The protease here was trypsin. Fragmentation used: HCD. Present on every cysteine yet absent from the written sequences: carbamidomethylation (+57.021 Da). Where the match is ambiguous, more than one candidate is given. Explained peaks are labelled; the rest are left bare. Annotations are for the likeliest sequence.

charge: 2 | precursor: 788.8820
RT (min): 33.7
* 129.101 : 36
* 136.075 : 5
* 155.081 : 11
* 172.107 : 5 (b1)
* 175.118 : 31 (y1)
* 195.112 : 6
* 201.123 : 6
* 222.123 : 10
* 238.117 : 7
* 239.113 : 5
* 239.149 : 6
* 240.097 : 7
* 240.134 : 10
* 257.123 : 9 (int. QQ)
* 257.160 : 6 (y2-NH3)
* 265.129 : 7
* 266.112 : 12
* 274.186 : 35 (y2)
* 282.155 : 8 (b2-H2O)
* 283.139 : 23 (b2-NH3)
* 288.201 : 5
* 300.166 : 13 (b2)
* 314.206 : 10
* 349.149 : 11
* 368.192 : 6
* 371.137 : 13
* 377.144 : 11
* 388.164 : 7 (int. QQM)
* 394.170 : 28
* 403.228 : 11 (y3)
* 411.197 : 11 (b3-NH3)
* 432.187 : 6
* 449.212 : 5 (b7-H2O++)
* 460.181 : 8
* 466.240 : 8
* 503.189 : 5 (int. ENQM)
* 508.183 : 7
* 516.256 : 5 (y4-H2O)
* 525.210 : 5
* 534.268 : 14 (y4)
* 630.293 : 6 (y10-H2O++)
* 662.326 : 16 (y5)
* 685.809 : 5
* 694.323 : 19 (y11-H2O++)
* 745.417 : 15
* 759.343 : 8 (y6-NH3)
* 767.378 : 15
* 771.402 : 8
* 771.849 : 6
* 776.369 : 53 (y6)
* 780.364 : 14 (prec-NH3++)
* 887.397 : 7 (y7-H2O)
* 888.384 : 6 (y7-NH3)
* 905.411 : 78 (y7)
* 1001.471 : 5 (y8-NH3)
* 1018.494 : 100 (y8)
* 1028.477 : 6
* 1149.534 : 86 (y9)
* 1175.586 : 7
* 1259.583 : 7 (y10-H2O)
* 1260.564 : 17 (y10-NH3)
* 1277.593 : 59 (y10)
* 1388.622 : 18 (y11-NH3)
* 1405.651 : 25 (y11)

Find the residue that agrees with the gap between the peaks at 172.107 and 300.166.
The observed gap, 128.059, agrees with the residue mass of glutamine (Q), 128.059.

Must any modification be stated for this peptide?
Yes, it is modified: carbamylation on the N-terminus.

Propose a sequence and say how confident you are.
(+43.01)-KQQMLENQMEVR 99%

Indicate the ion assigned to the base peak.
That's y8 at m/z 1018.494, in other words the last 8 residues (LENQMEVR), charge 1+.